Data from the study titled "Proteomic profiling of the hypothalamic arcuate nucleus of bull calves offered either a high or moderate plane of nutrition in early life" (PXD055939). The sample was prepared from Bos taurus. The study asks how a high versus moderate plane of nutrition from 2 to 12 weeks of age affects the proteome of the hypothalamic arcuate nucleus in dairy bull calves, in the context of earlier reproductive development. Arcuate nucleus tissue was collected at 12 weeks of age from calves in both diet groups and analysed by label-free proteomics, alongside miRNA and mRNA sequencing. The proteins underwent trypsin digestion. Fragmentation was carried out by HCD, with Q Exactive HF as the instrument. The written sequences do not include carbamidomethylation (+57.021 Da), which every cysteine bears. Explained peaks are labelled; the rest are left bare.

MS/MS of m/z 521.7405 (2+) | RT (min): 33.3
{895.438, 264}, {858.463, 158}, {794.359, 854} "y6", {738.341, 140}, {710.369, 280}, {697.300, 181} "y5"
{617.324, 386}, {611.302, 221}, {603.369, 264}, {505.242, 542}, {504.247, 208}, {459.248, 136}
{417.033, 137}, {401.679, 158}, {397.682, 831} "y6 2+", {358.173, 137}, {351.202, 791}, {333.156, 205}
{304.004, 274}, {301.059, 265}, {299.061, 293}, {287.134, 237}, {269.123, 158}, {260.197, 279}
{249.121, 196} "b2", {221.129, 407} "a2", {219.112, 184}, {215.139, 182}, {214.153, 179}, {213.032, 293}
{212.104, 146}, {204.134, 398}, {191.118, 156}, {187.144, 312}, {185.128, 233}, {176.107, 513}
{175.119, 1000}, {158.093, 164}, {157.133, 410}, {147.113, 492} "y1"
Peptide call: FTPEEYEK (confidence 85%)
PTMs: none; Elemental formula: C48H67N9O17; Calculated monoisotopic mass: 1041.4655 Da; Share of listed intensity explained: 23%; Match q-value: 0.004; Protein: Transmembrane protein 107 (TMEM107, F6QLU0); Residues: 94-101